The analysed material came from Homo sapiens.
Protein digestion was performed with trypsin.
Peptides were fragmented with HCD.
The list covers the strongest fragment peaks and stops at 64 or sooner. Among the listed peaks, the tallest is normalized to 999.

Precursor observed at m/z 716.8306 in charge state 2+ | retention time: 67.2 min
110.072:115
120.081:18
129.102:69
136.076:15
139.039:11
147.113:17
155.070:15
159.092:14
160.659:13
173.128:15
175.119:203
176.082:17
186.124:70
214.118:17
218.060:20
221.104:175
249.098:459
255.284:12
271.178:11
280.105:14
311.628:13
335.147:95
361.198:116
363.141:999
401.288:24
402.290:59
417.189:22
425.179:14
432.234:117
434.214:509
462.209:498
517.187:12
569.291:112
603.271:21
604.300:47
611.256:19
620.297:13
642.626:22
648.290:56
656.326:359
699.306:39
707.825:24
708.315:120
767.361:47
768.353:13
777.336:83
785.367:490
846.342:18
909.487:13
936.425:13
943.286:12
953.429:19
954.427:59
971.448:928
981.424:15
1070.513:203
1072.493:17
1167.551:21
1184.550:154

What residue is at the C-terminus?
Arginine (R).

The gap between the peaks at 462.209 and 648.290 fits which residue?
Delta = 186.081; match: tryptophan (W) (residue mass 186.079).

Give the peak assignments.
- y1 +R, 175.119
- y2 +W, 361.198
- y3 +A, 432.234
- y4 +H, 569.291
- y5 +S, 656.326
- y6 +E, 785.367
- y7 +W, 971.448
- y8 +V, 1070.513
- y9 +N, 1184.550
- b2 +(pyro)-QH, 249.098
- b3 +N, 363.141
- b4 +V, 462.209
- b5 +W, 648.290
- b6 +E, 777.336
- y6-H2O, 767.361
- y7-H2O, 953.429
- y7-NH3, 954.427
- a2, 221.104
- a3, 335.147
- a4, 434.214
- a5, 620.297
- precursor-H2O++, 707.825
- precursor-NH3++, 708.315
- internal-NV-CO, 186.124
- internal-NV, 214.118
- internal-ESHA, 425.179
- immonium H, 110.072
- immonium W, 159.092

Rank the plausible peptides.
1. (pyro)-QHNVWESHAWR - firm

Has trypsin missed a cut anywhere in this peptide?
None present.

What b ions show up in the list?
b2, b3, b4, b5 and b6.

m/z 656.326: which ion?
m/z 656.326 is assigned as y5, that is, the last 5 residues (SHAWR), charge 1+.